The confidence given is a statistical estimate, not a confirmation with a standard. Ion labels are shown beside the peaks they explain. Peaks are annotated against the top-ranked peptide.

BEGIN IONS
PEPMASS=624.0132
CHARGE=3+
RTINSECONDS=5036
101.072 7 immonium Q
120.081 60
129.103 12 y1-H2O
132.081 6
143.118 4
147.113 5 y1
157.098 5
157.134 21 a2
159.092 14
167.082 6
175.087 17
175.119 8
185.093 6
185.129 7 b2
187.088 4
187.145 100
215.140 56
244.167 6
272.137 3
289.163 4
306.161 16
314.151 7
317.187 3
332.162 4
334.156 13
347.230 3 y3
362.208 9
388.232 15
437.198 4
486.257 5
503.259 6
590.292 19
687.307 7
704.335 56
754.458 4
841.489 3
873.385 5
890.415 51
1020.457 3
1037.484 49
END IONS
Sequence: AILEKDPQTGEDIISLK, uncertain

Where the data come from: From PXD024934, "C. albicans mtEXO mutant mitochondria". Species: Candida albicans. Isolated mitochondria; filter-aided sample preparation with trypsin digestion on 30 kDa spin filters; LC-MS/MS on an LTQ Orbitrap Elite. Experimental condition: material: isolated mitochondria; extract: FASP trypsin digest. The protease here was trypsin. Instrument: LTQ Orbitrap Elite (fragmentation by HCD).